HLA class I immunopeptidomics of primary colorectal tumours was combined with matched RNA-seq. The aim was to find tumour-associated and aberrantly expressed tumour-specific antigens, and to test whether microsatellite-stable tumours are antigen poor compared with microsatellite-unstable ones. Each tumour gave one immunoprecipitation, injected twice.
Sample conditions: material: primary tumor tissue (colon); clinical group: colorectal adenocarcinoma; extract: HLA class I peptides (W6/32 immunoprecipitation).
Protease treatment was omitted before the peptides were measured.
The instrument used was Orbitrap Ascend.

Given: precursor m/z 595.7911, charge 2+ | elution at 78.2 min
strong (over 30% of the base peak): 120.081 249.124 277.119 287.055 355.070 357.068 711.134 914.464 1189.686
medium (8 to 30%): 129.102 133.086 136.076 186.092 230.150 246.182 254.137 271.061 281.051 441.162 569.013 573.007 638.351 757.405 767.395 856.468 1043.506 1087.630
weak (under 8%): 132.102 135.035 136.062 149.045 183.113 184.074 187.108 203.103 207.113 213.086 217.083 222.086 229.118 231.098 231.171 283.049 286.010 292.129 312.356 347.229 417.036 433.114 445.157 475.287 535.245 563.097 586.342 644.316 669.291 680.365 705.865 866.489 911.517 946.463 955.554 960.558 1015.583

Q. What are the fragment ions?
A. 246.182 y2 +KV | 347.229 y3 +T | 475.287 y4 +Q | 638.351 y5 +Y | 767.395 y6 +E | 914.464 y7 +F | 1043.506 y8 +E | 277.119 b2 +FE | 249.124 a2 | 120.081 Imm-F | 136.076 Imm-Y

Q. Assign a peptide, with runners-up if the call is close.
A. FEFEYQTKV [almost certain]

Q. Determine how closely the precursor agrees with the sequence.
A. The error is +1.8 ppm relative to the theoretical m/z of 595.7900.

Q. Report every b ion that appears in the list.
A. b2.